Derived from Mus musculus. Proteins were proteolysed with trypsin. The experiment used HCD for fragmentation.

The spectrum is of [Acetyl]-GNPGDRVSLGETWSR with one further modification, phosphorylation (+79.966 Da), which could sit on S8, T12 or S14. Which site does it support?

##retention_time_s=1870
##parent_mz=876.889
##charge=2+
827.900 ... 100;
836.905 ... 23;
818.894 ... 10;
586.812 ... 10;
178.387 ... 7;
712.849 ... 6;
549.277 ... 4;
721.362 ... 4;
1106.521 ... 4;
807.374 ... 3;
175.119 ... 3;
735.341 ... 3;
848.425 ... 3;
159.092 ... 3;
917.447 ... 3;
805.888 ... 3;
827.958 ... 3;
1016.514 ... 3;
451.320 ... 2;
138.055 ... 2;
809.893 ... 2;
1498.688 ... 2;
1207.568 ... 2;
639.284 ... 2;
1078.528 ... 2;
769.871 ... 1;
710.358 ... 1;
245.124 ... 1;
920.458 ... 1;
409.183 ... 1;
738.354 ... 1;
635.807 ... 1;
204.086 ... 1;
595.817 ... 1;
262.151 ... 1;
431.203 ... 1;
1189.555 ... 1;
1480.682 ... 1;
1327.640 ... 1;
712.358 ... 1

So it is S8: [Acetyl]-GNPGDRVS[Phospho]LGETWSR. Ion(s) y(4) at 549.277, y(6) at 735.341 and y(7) at 848.425: match for S8, no match for T12. On the basis of y(4) at 549.277, y(6) at 735.341 and y(7) at 848.425, the site that fits is S8, not S14.

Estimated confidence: 99%
Annotation:
827.900 prec-H3PO4(2+)
586.812 y(10)-H3PO4(2+)
549.277 y(4)
721.362 y(13)-H3PO4(2+)
1106.521 b(11)-H3PO4
807.374 b(8)-H3PO4
175.119 y(1)
735.341 y(6)
848.425 y(7)
159.092 immonium W
917.447 y(8)-H3PO4
1016.514 y(9)-H3PO4
1207.568 b(12)-H3PO4
639.284 b(6)
710.358 a(7)
245.124 y(2)-NH3
920.458 b(9)-H3PO4
738.354 b(7)
262.151 y(2)
431.203 y(3)-NH3
1480.682 b(14)-H3PO4